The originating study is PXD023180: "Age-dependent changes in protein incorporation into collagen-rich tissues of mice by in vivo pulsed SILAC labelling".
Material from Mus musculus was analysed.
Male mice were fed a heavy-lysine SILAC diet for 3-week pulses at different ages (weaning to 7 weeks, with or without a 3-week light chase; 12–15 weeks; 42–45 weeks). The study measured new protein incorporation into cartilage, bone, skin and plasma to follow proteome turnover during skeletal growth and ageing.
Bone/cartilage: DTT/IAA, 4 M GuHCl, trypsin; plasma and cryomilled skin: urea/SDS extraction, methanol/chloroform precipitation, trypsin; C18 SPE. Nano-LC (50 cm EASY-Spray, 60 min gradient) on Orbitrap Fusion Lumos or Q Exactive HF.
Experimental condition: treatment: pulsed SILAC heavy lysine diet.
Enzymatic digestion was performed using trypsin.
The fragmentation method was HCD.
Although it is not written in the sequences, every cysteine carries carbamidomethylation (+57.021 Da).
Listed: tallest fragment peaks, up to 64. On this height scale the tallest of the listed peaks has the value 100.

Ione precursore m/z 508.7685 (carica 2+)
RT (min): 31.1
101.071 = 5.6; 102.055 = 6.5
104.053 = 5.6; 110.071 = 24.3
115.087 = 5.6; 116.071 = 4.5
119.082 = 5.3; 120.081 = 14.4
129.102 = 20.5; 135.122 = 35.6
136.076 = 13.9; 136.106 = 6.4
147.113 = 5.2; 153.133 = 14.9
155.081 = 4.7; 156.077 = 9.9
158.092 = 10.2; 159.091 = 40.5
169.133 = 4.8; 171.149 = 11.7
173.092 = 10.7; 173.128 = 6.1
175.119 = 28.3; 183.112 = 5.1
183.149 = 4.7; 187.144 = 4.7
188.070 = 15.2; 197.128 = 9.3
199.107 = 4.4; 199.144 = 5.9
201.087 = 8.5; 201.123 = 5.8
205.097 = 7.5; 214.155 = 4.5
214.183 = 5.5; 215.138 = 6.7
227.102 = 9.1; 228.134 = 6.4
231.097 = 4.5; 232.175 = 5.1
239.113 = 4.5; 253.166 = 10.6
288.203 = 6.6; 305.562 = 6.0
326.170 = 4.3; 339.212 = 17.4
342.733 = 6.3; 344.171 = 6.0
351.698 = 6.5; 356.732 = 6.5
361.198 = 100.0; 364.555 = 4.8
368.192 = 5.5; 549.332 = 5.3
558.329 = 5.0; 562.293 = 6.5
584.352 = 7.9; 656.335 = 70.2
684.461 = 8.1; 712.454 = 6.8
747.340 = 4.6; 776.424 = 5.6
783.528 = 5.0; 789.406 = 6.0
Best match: LRDVGDWR, probability 0.50 / something else, probability 0.50
Neutral mass: 1015.522 Da
Assignments: y1-NH3 at 158.092, immonium W at 159.091, y1 at 175.119, b2-NH3 at 253.166, y2-NH3 at 344.171, y2 at 361.198, b3-NH3 at 368.192, b6 at 656.335, y6 at 747.340